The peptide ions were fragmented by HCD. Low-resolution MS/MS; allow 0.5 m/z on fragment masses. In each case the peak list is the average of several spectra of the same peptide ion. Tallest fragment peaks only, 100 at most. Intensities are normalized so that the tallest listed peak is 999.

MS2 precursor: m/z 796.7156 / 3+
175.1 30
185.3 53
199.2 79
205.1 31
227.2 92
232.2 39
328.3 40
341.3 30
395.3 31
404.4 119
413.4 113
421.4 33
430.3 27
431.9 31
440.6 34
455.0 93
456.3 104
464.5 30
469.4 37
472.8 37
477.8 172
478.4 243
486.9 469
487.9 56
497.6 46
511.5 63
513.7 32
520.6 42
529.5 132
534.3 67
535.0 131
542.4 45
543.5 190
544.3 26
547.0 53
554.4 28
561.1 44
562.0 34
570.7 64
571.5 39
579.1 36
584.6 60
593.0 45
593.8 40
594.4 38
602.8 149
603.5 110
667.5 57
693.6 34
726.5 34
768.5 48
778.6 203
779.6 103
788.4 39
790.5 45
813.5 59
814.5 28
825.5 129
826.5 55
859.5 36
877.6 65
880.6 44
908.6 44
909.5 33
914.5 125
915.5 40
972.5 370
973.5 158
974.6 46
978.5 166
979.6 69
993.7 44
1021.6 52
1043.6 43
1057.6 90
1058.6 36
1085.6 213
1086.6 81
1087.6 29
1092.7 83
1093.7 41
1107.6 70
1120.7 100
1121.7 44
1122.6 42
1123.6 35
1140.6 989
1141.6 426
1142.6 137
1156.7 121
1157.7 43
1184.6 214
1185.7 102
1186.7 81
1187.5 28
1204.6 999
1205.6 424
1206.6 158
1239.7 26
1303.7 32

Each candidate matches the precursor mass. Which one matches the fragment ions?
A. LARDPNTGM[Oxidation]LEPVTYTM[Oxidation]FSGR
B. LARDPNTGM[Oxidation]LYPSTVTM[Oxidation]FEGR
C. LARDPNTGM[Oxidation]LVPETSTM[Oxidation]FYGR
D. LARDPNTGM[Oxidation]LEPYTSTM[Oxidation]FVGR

C, which is LARDPNTGM[Oxidation]LVPETSTM[Oxidation]FYGR. b and y ions matched to peaks: 17 for A, 20 for B, 25 for C and 20 for D.

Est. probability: 0.99
Matched peaks: y1 at 175.1; y2 at 232.2; y3 at 395.3; y4 at 542.4; y6 at 790.5; y7 at 877.6; y8 at 978.5; y10 at 1204.6; y10^2+ at 602.8; y11 at 1303.7; b2 at 185.3; b3 at 341.3; b4 at 456.3; b6 at 667.5; b7 at 768.5; b8 at 825.5; b8^2+ at 413.4; b9 at 972.5; b9^2+ at 486.9; b10 at 1085.6; b10^2+ at 543.5; b11 at 1184.6; b11^2+ at 593.0; y7-18 at 859.5; b8 13C at 826.5; b9 13C at 973.5; y8 13C at 979.6; b10 13C at 1086.6; b11 13C at 1185.7; y10 13C at 1205.6